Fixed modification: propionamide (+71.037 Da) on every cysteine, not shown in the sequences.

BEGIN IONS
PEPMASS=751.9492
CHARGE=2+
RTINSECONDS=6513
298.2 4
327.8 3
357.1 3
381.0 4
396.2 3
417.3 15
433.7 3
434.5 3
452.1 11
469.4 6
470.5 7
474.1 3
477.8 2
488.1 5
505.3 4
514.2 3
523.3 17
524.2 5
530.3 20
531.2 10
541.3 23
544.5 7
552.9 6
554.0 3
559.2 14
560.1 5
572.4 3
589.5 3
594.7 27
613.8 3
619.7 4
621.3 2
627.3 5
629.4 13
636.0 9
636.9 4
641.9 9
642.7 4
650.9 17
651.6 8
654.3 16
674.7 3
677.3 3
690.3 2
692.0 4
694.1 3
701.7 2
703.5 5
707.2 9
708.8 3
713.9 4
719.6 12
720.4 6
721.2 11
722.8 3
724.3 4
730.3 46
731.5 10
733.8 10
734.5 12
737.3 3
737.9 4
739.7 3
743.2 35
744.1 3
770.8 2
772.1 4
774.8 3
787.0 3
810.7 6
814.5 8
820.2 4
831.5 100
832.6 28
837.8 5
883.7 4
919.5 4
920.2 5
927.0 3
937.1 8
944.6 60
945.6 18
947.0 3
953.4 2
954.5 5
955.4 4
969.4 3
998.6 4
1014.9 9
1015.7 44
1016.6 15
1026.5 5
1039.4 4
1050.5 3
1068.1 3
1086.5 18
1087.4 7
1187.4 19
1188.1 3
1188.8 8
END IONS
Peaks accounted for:
y4 530.3
y5 +V 629.4
y6 +T 730.3
y7 +T 831.5
y8 +I 944.6
y9 +A 1015.7
y11^2 +TA 594.7
y12^2 +L 650.9
b5 488.1
b6 +A 559.2
y7-17 814.5
y9-17 998.6
b3-18 298.2
b6-18 541.3
b7-18 654.3
y3 or b4 417.3
y10 or b11 1086.5
parent-18^2 743.2
b6 13C 560.1
y6 13C 731.5
y7 13C 832.6
y8 13C 945.6
y9 13C 1016.6
Candidates:
  TTLTAAITTVLNKR | 99%
Modifications: none
Formula: C65H119N19O21
Cleavages seen: 8 of 13
Protein match: Elongation factor Tu (tuf, A0A2A5TGZ6)
Residues: 26-39
Organism: Eubacterium maltosivorans
Precursor neutral mass: 1501.884 Da
Order not fixed by the main ion series: T4-A5, L11-R14

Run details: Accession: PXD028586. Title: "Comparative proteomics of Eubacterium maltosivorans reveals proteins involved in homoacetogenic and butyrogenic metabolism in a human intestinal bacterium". Origin (species): Eubacterium maltosivorans. Eubacterium maltosivorans, a human intestinal acetogen, was grown on lactate plus acetate, on H2/CO2, or on glucose to find proteins involved in lactate use and in the Wood-Ljungdahl pathway. Cell proteomes from each growth condition (three biological replicates each) were compared. The sample: material: cells; time: late exponential phase. The peptides come from proteins digested with trypsin. Fragmentation by CID; spectra measured on LTQ Orbitrap. Fragment tolerance: 0.5 m/z.